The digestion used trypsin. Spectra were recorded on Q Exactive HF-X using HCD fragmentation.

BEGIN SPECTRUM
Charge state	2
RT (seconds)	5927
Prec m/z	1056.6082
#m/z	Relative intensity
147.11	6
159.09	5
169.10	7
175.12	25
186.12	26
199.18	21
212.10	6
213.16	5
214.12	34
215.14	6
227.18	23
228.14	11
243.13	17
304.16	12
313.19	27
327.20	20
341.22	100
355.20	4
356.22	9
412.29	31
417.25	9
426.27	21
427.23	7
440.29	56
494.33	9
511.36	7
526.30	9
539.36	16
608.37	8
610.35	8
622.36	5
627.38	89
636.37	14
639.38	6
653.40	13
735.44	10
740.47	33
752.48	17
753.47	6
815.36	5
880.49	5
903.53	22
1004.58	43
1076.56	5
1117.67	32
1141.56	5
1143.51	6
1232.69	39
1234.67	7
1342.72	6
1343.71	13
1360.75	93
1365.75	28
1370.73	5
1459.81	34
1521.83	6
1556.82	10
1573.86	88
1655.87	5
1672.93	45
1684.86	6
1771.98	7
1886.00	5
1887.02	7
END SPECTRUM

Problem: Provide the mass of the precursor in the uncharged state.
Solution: Using (m/z − 1.00728) × 2, the mass is 2111.202 Da.

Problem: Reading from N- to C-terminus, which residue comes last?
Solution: R = arginine.

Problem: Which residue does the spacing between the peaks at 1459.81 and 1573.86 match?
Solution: The interval measures 114.05 and matches asparagine (N), residue mass 114.04.

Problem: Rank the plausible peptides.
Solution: LINVVNVQDITYLPLIER [0.99]

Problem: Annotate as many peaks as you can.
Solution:
  175.12 y_1
  186.12 int NV-28
  199.18 a_2
  214.12 int NV
  215.14 int IT
  227.18 b_2
  228.14 int IN
  243.13 int IE
  304.16 y_2
  313.19 int NVV
  327.20 int INV
  341.22 b_3
  356.22 int LIE
  412.29 a_4
  417.25 y_3
  426.27 int INVV
  440.29 b_4
  511.36 a_5
  539.36 b_5
  610.35 y_5-17
  627.38 y_5
  636.37 b_6-17
  653.40 b_6
  735.44 b_7-17
  740.47 y_6
  903.53 y_7
  1004.58 y_8
  1117.67 y_9
  1232.69 y_10
  1343.71 y_11-17
  1360.75 y_11
  1459.81 y_12
  1556.82 y_13-17
  1573.86 y_13
  1672.93 y_14